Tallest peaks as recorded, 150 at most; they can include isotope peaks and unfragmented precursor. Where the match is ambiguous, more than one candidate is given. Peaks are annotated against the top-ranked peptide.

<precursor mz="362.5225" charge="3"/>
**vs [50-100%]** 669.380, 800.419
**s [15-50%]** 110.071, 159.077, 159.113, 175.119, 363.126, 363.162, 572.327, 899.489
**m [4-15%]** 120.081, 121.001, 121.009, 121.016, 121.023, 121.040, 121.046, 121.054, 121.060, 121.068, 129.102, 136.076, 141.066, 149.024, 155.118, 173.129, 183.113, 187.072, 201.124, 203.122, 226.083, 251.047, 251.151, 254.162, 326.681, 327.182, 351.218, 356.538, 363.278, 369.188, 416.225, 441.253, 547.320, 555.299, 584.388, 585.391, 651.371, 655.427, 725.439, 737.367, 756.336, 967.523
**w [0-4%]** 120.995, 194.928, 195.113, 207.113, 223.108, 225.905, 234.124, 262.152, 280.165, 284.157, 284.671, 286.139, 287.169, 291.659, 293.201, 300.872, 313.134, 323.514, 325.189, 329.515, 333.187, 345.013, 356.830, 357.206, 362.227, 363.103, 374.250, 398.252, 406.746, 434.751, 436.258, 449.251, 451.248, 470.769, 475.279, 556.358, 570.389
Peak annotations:
mz,ion
159.08,a2
175.12,y1
187.07,b2
195.11,internal-PP
262.15,y2
286.14,b3
326.68,y6-17^2
475.28,y4
555.30,y5-17
572.33,y5
651.37,y6-18
669.38,y6
800.42,y7
899.49,y8
Call: DAVMPPGRSR
Probability: 0.99
Next best: none in contention
Share of listed intensity explained: 40%
Backbone bonds with an ion: 7 of 9
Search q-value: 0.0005
Source protein: Epidermal growth factor receptor kinase substrate 8-like protein 1 (EPS8L1, Q8TE68)
Position in protein: 108-117
Species: Homo sapiens

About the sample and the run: Sample origin: Homo sapiens. Conditions of this sample: material: primary tumor tissue (colon); clinical group: colorectal adenocarcinoma; extract: HLA class I peptides (W6/32 immunoprecipitation). The peptides went into the measurement without being digested by a protease. Mass spectrometer: Orbitrap Ascend.